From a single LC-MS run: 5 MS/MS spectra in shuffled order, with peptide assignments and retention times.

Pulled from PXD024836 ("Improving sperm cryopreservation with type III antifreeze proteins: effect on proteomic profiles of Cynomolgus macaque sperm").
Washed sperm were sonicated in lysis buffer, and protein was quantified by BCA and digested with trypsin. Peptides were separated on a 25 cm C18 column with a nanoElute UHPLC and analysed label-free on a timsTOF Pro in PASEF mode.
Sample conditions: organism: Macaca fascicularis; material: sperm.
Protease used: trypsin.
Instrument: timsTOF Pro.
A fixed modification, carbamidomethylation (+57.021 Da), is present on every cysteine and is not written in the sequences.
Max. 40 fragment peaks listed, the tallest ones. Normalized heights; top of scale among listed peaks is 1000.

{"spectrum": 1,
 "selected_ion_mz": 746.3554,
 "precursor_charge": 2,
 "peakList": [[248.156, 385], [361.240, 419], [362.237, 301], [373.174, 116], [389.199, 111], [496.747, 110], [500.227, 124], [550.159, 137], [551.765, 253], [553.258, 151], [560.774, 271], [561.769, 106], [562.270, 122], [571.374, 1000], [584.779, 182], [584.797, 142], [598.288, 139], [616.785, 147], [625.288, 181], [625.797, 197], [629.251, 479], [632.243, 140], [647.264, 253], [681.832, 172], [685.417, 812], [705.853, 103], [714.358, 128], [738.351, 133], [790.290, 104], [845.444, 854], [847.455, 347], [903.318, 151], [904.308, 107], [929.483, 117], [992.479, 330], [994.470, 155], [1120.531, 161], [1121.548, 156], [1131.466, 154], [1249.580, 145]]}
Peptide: ELEQM(+15.99)CNPIITK
Confidence: very strong
Fragment ions:
* 248.156 = y2
* 361.240 = y3
* 496.747 = y8^2
* 500.227 = b4
* 551.765 = y9-H2O^2
* 560.774 = y9^2
* 571.374 = y5
* 616.785 = y10-NH3^2
* 625.288 = y10^2
* 629.251 = b5-H2O
* 647.264 = b5
* 681.832 = y11^2
* 685.417 = y6
* 714.358 = parent-CH4SO^2
* 845.444 = y7
* 903.318 = b7-H2O
* 904.308 = b7-NH3
* 992.479 = y8
* 1120.531 = y9
* 1131.466 = b9
* 1249.580 = y10
Elution time: 20.6 minutes

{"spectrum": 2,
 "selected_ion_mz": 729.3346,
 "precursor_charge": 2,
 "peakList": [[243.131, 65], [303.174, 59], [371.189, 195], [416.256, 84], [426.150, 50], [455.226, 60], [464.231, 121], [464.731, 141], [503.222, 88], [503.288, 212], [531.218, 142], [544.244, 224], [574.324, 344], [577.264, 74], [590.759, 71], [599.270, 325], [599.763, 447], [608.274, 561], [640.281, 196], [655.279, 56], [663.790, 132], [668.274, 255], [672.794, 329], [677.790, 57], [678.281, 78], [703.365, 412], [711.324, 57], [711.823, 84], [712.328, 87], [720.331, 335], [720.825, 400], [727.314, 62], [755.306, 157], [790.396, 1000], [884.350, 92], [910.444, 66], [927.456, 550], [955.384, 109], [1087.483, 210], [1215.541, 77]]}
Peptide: LEQCHSEASLQR
Confidence: very strong
Fragment ions:
* 243.131 = b2
* 303.174 = y2
* 371.189 = b3
* 416.256 = y3
* 426.150 = QCH internal
* 455.226 = y8-H2O^2
* 464.231 = y8^2
* 464.731 = y8^2+i
* 503.222 = a4
* 503.288 = y4
* 531.218 = b4
* 544.244 = y9^2
* 574.324 = y5
* 599.270 = y10-H2O^2
* 599.763 = y10-NH3^2
* 608.274 = y10^2
* 640.281 = a5
* 663.790 = y11-H2O^2
* 668.274 = b5
* 672.794 = y11^2
* 703.365 = y6
* 720.331 = parent-H2O^2
* 720.825 = parent-NH3^2
* 727.314 = a6
* 755.306 = b6
* 790.396 = y7
* 884.350 = b7
* 927.456 = y8
* 955.384 = b8
* 1087.483 = y9
* 1215.541 = y10
Elution time: 5.6 minutes

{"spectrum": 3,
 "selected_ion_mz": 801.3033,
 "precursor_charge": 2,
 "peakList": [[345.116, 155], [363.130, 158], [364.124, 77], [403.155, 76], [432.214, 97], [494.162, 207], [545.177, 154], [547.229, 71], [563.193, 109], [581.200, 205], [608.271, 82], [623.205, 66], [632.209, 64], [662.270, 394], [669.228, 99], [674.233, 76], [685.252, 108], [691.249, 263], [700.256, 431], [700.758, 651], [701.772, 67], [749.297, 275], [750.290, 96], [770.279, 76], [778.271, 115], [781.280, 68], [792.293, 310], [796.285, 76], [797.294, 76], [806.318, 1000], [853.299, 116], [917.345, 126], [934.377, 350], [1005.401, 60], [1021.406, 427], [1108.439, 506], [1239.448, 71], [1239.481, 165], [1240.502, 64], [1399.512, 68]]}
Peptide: TTCMSSQGSDDEQR
Confidence: very strong
Fragment ions:
* 345.116 = b3-H2O
* 363.130 = b3
* 432.214 = y3
* 494.162 = b4
* 563.193 = b5-H2O
* 581.200 = b5
* 662.270 = y5
* 691.249 = y12-H2O^2
* 700.256 = y12^2
* 700.758 = y12^2+i
* 749.297 = y6
* 778.271 = b7-H2O
* 792.293 = parent-H2O^2
* 796.285 = b7
* 797.294 = b7+i
* 806.318 = y7
* 853.299 = b8
* 917.345 = y8-NH3
* 934.377 = y8
* 1021.406 = y9
* 1108.439 = y10
* 1239.481 = y11
* 1399.512 = y12
Elution time: 5.2 minutes

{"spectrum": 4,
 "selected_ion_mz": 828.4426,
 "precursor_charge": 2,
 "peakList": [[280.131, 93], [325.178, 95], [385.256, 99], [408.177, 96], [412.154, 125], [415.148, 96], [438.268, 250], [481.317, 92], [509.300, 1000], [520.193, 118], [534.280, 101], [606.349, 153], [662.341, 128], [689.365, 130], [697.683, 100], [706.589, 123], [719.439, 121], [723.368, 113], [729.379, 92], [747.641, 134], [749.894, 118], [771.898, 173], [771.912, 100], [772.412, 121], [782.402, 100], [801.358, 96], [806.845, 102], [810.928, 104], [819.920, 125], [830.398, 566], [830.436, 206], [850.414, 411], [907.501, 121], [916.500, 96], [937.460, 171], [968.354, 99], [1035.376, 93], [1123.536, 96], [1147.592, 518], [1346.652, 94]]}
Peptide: LPVQAPLSTSQSVSNK
Confidence: very strong
Fragment ions:
* 438.268 = b4
* 509.300 = b5
* 534.280 = y5
* 606.349 = b6
* 662.341 = y6
* 719.439 = b7
* 723.368 = y14^2
* 771.912 = y15^2
* 772.412 = y15^2+i
* 819.920 = parent-NH3^2
* 850.414 = y8
* 907.501 = b9
* 937.460 = y9
* 1147.592 = y11
Elution time: 27.3 minutes

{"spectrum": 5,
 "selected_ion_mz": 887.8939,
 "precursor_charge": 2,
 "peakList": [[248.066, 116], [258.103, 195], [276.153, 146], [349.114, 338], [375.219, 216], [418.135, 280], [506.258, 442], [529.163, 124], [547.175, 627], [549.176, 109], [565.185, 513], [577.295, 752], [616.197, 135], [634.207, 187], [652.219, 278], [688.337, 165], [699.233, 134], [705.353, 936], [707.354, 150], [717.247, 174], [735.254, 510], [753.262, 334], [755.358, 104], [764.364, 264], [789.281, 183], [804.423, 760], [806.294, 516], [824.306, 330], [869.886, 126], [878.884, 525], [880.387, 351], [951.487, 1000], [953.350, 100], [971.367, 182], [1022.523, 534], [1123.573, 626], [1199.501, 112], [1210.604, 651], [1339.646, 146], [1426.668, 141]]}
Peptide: SCTSESTAFVQAMVEK
Confidence: very strong
Fragment ions:
* 248.066 = b2
* 276.153 = y2
* 349.114 = b3
* 375.219 = y3
* 418.135 = b4-H2O
* 506.258 = y4
* 547.175 = b5-H2O
* 565.185 = b5
* 577.295 = y5
* 634.207 = b6-H2O
* 652.219 = b6
* 705.353 = y6
* 735.254 = b7-H2O
* 753.262 = b7
* 755.358 = y14-H2O^2
* 764.364 = y14^2
* 804.423 = y7
* 806.294 = b8-H2O
* 824.306 = b8
* 878.884 = parent-H2O^2
* 951.487 = y8
* 953.350 = b9-H2O
* 971.367 = b9
* 1022.523 = y9
* 1123.573 = y10
* 1210.604 = y11
* 1339.646 = y12
* 1426.668 = y13
Elution time: 42.6 minutes